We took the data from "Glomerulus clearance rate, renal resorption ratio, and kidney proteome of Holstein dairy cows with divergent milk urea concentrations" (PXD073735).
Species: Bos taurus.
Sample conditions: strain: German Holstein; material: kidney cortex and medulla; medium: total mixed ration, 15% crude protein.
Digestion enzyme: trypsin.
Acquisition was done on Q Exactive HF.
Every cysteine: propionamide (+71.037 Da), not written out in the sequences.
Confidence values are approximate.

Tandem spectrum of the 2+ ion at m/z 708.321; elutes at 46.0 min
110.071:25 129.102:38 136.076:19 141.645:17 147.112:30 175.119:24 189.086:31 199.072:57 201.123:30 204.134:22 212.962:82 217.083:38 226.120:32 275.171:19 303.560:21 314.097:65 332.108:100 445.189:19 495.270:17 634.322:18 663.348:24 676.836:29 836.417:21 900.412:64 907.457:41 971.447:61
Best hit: DTDLATTM(+15.99)FEAGK, 99%
Monoisotopic mass: 1414.6286 Da; Bonds covered: 7 of 12; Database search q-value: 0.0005; Organism: Bos taurus; Measured neutral mass: 1414.627 Da; Residues whose order the peaks leave open: D1-T2, T6-E10
Peak assignments: b_3 = 332.11; b_3-H2O = 314.10; y_8 = 900.41; y_9 = 971.45; b_2-H2O = 199.07; y_1-H2O = 129.10; b_2 = 217.08; a_2 = 189.09; y_1 = 147.11; y_2 = 204.13; y_8-CH4SO = 836.42; b_4 = 445.19; y_3 = 275.17; y_6-CH4SO = 634.32